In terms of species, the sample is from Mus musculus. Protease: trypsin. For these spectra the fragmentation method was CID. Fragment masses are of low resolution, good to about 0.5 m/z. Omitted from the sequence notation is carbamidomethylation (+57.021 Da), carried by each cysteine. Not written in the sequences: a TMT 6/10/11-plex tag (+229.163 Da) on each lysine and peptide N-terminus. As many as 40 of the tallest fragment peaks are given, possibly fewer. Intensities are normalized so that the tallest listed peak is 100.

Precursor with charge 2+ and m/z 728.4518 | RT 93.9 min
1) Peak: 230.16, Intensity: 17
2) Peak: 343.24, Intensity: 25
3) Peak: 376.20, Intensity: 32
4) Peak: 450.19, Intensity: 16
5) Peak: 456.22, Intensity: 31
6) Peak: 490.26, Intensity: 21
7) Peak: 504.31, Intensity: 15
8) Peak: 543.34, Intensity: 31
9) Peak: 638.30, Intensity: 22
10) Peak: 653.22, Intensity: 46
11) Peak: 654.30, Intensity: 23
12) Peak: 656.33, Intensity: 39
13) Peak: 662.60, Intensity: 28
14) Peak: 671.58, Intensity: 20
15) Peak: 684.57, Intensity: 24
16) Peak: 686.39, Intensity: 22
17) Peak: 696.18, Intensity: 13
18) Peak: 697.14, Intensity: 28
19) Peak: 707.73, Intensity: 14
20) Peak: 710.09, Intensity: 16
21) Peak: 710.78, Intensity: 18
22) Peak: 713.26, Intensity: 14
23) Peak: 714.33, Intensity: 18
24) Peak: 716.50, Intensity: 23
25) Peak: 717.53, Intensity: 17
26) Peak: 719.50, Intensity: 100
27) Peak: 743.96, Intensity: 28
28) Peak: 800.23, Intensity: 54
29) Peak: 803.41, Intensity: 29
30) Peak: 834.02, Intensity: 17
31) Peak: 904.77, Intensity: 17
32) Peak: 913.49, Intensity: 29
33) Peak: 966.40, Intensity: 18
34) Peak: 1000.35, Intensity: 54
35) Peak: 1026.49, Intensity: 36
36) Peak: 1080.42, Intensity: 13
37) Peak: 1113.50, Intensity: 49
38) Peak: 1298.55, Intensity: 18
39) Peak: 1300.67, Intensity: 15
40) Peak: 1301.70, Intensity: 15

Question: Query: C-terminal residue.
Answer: Lysine, K.

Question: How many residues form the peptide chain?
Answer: A total of 8 residues.

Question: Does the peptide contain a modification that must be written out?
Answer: No, none.

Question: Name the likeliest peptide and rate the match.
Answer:
1. LLSLFYNK: very high, 99%

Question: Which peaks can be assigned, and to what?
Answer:
y1: 376.20
y2: 490.26
y3: 653.22
y4: 800.23
y5: 913.49
y6: 1000.35
y7: 1113.50
b1: 343.24
b2: 456.22
b3: 543.34
b4: 656.33
b5: 803.41
b6: 966.40
b7: 1080.42
b4-H2O: 638.30
precursor-H2O^2+: 719.50
y3 13C: 654.30

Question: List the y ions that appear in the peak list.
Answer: y1, y2, y3, y4, y5, y6 and y7.

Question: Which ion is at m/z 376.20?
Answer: At m/z 376.20: y1, corresponding to the last residue (K), charge 1+.

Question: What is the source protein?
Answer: Transmembrane protein 135 (Tmem135, Q9CYV5), residues 288 to 295.